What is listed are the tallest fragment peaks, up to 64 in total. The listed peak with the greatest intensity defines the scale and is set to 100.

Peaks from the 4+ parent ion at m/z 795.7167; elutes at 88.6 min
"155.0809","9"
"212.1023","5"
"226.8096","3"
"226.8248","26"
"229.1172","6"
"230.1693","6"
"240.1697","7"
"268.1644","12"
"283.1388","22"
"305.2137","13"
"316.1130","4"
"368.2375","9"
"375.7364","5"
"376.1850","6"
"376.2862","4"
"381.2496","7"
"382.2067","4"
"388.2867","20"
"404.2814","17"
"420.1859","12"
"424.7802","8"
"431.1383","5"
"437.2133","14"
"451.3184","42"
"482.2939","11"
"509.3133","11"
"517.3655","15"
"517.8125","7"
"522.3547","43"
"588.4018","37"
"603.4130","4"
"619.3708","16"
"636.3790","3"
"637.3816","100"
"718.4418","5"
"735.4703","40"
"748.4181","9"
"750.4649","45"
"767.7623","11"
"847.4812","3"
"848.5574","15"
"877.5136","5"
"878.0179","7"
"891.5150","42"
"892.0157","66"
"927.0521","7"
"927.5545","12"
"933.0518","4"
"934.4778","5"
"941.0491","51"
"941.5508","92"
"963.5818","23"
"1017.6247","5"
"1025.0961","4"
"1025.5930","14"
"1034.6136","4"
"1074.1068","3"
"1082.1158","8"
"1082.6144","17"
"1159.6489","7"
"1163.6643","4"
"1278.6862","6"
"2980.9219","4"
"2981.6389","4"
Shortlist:
1. [TMTpro]-VLAFLDAEDAK[TMTpro]VPANPGILN[Deamidated]AK[TMTpro] | firm
Modified residues: a TMTpro tag on the N-terminus, a TMTpro tag on K11, deamidation on N20 and a TMTpro tag on K22; Monoisotopic mass: 3178.8423 Da; Error: -1.5 ppm; Share of listed intensity explained: 81%; Backbone bonds with an ion: 17 of 21; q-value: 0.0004; Taxon: Bdellovibrio bacteriovorus; Precursor neutral mass: 3178.838 Da; Stretches of unproven order: A10-K11, P13-A14, P16-I18
Annotated peaks:
451.3184 → y1
522.3547 → y2
637.3816 → y3
750.4649 → y4
375.7364 → y4^2
1017.6247 → y7
509.3133 → y7^2
404.2814 → b1
517.3655 → b2
588.4018 → b3
735.4703 → b4
848.5574 → b5
963.5818 → b6
1034.6136 → b7
1163.6643 → b8
1278.6862 → b9
891.5150 → b11^2
941.0491 → b12^2
1025.0961 → b14^2
1082.1158 → b15^2
619.3708 → y3-H2O
376.2862 → a1
155.0809 → int(PG)
212.1023 → int(NP)
229.1172 → int(LD)
268.1644 → int(VPA)
283.1388 → int(PAN)
316.1130 → int(DAE)
376.1850 → int(FLD)
381.2496 → int(PGIL)
382.2067 → int(VPAN)
431.1383 → int(DAED)
437.2133 → int(PANPG)
603.4130 → int(AK[TMTpro]V)
718.4418 → int(DAK[TMTpro]V)
748.4181 → int(EDAK[TMTpro])
305.2137 → tag ion
892.0157 → b11^2 iso1
941.5508 → b12^2 iso1
1082.6144 → b15^2 iso1

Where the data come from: Digest: trypsin. Measurements were performed with Orbitrap Fusion Lumos as the instrument.